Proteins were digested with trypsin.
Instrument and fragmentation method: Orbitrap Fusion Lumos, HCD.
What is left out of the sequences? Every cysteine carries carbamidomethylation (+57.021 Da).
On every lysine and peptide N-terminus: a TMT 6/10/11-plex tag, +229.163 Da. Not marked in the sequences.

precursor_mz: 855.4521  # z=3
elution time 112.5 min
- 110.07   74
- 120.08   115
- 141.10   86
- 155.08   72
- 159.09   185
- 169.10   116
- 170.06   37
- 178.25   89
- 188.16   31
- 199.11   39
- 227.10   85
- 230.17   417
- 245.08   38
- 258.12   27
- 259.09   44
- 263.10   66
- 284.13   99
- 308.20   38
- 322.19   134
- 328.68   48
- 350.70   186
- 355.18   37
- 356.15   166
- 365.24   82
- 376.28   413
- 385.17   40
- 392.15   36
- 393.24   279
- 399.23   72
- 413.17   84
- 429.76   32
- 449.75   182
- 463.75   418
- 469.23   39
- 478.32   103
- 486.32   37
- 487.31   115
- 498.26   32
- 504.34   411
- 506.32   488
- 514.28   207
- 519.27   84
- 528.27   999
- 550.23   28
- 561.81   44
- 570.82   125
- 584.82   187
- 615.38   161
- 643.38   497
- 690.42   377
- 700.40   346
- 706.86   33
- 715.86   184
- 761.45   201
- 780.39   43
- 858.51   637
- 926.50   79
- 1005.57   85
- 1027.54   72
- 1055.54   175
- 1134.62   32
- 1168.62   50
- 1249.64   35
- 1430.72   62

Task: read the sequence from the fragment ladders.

Converting the precursor at m/z 855.4521 (3+) to neutral mass gives 2563.334 Da.

From the C-terminus, the y series, with water plus one proton (19.018) as its origin:
y1 376.28: +357.26 = K(+229.16)
y2 504.34: +128.06 = Q
y3 690.42: +186.08 = W
y4 761.45: +71.03 = A
y5 858.51: +97.06 = P
y6 1005.57: +147.06 = F
y7 1134.62: +129.05 = E
y8 1249.64: +115.02 = D
From the final y ion to the full peptide (MH+): 1314.70 = residues left unassigned

Starting from a proton (1.007), the b series reads from the N-terminus:
b1 393.24: +392.23 = Y with the terminal +229.16
b2 506.32: +113.08 = L/I
b3 643.38: +137.06 = H
b4 700.40: +57.02 = G
b6 926.50: +226.10 = a gap that may be E + P (this step gives no order)
b7 1055.54: +129.04 = E
b8 1168.62: +113.08 = L/I
b10 1430.72: +262.10 = a gap that may be D + F, or M + M (this step gives no order)

Between the cleavages of b 1168.62 and y 1249.64, by the precursor mass: 147.09 = F

So far the sequence reads YLHG(226.10 Da)ELFDEFPAWQK, with masses in place of the unread parts. L = Leu or Ile.

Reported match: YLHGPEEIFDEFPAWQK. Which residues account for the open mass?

226.10 = PE (calculated 226.095)
Whole peptide: calculated 2563.315 Da, measured 2563.334.

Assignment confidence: confident, 99%
Matched peaks:
376.28 → y1
504.34 → y2
690.42 → y3
761.45 → y4
858.51 → y5
429.76 → y5^2
1005.57 → y6
1134.62 → y7
1249.64 → y8
393.24 → b1
506.32 → b2
643.38 → b3
322.19 → b3^2
700.40 → b4
350.70 → b4^2
399.23 → b5^2
926.50 → b6
463.75 → b6^2
1055.54 → b7
528.27 → b7^2
1168.62 → b8
584.82 → b8^2
1430.72 → b10
715.86 → b10^2
780.39 → b11^2
486.32 → y2-H2O
487.31 → y2-NH3
519.27 → b7-H2O^2
706.86 → b10-H2O^2
365.24 → a1
478.32 → a2
615.38 → a3
1027.54 → a7
141.10 → internal-PA-CO
155.08 → internal-GP
169.10 → internal-PA
199.11 → internal-PE-CO
227.10 → internal-PE
245.08 → internal-DE
258.12 → internal-AW
259.09 → internal-EE
263.10 → internal-FD
284.13 → internal-GPE
355.18 → internal-PAW
356.15 → internal-PEE
392.15 → internal-FDE
413.17 → internal-GPEE
469.23 → internal-PEEI
110.07 → imm. H
120.08 → imm. F
159.09 → imm. W
230.17 → intact tag